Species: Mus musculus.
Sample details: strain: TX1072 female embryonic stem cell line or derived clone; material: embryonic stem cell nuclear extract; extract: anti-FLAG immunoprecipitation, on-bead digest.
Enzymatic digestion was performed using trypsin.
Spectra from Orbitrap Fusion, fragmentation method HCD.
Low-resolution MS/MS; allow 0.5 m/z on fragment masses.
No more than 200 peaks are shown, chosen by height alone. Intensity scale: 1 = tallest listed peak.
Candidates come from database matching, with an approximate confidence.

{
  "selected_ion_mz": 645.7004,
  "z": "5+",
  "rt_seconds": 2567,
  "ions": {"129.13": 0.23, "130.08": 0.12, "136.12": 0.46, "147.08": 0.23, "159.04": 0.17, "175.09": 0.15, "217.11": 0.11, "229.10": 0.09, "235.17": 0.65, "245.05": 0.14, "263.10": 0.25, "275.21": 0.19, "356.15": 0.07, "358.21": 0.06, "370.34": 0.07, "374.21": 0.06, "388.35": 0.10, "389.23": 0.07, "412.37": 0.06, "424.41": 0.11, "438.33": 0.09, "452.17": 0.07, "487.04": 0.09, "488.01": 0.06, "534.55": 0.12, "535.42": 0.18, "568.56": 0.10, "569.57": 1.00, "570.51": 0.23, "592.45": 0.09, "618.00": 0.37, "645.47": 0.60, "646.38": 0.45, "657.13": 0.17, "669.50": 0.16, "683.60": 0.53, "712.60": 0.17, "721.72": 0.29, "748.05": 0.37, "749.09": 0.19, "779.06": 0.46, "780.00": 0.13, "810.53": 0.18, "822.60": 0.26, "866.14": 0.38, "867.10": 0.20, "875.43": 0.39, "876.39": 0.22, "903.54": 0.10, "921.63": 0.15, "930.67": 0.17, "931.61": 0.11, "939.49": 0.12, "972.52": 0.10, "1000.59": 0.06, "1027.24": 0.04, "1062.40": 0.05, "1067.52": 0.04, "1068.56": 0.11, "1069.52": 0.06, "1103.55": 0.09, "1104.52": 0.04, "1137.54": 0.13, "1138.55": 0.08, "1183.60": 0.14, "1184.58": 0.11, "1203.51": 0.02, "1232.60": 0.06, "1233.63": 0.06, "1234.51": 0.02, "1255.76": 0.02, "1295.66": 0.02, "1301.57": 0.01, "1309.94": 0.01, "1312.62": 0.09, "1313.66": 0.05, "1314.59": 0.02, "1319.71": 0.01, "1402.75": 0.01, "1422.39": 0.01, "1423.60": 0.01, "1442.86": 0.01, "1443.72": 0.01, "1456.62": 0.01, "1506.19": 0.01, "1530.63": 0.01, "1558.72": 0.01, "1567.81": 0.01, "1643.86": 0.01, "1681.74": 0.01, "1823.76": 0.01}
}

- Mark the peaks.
  129.13: y1-H2O; 136.12: imm. Y; 147.08: y1; 235.17: a2; 245.05: b2-H2O; 263.10: b2; 275.21: y2; 370.34: y3-H2O; 388.35: y3; 452.17: b8++; 535.42: y4; 569.57: b10++; 592.45: y9++; 618.00: b11++; 657.13: y10++; 683.60: b12++; 748.05: b13++; 779.06: y12++; 810.53: y6; 822.60: y13++; 866.14: y14++; 903.54: b8; 921.63: y15-H2O++ or y7-H2O; 930.67: y15++; 939.49: y7; 1068.56: y8; 1069.52: y8 isotope; 1137.54: b10; 1138.55: b10 isotope; 1183.60: y9; 1184.58: y9 isotope; 1312.62: y10; 1313.66: y10 isotope; 1643.86: y13

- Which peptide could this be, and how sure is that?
  YVSGKRPDYAPMESSDEEDEEFQFIKK
Match confidence: 0.99
Alternative assignments: none found

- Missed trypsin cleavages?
  Cleavage did not occur after K5 and K26; the total is 2.